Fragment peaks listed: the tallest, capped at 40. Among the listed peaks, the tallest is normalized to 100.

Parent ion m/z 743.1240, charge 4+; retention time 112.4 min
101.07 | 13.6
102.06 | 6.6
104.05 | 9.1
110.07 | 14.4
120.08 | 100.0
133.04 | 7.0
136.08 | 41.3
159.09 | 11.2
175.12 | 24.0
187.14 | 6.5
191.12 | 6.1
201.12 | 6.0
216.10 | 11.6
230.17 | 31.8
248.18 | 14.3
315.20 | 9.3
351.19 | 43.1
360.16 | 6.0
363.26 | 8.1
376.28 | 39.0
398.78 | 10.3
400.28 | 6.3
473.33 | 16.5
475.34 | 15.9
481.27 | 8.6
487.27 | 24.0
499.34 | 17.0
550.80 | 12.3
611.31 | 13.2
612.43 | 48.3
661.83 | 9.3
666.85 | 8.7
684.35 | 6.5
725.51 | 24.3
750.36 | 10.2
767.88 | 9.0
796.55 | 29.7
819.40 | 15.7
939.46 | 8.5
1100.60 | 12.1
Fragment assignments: [(102.06, "immonium E"), (104.05, "immonium M"), (120.08, "immonium F"), (136.08, "immonium Y"), (175.12, "y1+"), (201.12, "internal-LS"), (230.17, "intact tag"), (315.20, "y3-H2O++"), (351.19, "b4++"), (481.27, "b6++"), (487.27, "y5++"), (611.31, "b8++"), (661.83, "b9++"), (666.85, "y8++"), (684.35, "b4-NH3+"), (767.88, "y10++"), (819.40, "b12++"), (939.46, "y13++")]
Top candidate: [+229.1629]-AREDIFMETLSDIMDYYK[+229.1629]DR (strong)
Chemical formula: C125[13C]8H207N29[15N]2O41S2; Theoretical neutral mass: 2968.4716 Da; Mass error: -1.6 ppm; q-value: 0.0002; Source protein: Zinc-alpha-2-glycoprotein (AZGP1, Q3ZCH5); Residues: 89-108; Organism: Bos taurus

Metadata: Sample from Bos taurus. Experimental condition: material: serum. For digestion, trypsin was used. MS/MS acquired on Q Exactive.